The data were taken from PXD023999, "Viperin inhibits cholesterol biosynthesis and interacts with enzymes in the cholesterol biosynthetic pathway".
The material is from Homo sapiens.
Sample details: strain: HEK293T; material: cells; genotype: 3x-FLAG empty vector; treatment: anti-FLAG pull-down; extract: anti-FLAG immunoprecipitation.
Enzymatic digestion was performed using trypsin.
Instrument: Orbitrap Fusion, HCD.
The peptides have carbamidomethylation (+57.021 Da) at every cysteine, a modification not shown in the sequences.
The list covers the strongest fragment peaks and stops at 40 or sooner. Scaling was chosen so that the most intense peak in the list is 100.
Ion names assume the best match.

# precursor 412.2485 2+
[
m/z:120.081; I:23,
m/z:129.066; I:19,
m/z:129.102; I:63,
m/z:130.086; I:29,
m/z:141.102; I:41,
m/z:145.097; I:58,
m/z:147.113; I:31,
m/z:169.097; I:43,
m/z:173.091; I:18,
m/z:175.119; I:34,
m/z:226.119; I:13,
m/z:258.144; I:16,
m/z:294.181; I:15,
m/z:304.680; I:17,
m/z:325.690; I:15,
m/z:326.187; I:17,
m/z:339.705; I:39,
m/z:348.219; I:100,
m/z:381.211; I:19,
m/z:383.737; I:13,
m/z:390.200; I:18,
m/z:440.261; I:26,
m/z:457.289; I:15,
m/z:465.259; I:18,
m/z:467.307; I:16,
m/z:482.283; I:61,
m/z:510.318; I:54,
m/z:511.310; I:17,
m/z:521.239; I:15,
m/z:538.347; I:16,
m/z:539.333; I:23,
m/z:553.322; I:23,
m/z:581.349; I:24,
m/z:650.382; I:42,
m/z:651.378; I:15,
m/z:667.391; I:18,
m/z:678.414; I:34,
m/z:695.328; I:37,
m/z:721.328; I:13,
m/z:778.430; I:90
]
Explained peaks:
- y1, 175.119
- y6-NH3(2+), 339.705
- y6(2+), 348.219
- y4, 511.310
- y6-NH3, 678.414
Call: QALHKAR (confidence 55%)
Precursor neutral mass: 822.482 Da